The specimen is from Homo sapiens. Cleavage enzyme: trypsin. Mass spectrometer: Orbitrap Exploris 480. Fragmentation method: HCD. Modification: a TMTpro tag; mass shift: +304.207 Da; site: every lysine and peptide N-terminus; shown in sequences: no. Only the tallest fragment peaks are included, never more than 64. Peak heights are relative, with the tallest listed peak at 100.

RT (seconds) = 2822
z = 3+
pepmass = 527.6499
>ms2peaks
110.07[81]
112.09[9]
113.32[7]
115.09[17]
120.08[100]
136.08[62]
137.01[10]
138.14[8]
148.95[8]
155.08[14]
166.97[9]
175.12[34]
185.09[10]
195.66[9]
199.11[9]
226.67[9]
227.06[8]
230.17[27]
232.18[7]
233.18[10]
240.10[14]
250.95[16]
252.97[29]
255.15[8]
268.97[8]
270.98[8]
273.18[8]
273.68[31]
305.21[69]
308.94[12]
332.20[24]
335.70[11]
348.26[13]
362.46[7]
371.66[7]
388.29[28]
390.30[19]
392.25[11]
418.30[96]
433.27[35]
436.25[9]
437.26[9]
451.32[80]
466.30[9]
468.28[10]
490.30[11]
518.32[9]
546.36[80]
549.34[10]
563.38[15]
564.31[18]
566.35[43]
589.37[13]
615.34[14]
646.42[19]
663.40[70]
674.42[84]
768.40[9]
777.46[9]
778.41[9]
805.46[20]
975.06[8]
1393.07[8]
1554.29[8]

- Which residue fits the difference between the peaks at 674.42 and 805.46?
  With a residue mass of 131.04, methionine (M) matches the gap of 131.04.

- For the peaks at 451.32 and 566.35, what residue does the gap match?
  Gap of 115.03 observed, consistent with residue mass 115.03 for aspartate (D).

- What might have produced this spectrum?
  IQQMLPDK
Confidence in the match: 99%

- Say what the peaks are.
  {"305.21": "tag ion", "332.20": "y3(2+)", "390.30": "a1", "418.30": "b1", "451.32": "y1", "546.36": "b2", "566.35": "y2", "646.42": "a3", "663.40": "y3", "674.42": "b3", "777.46": "a4", "805.46": "b4"}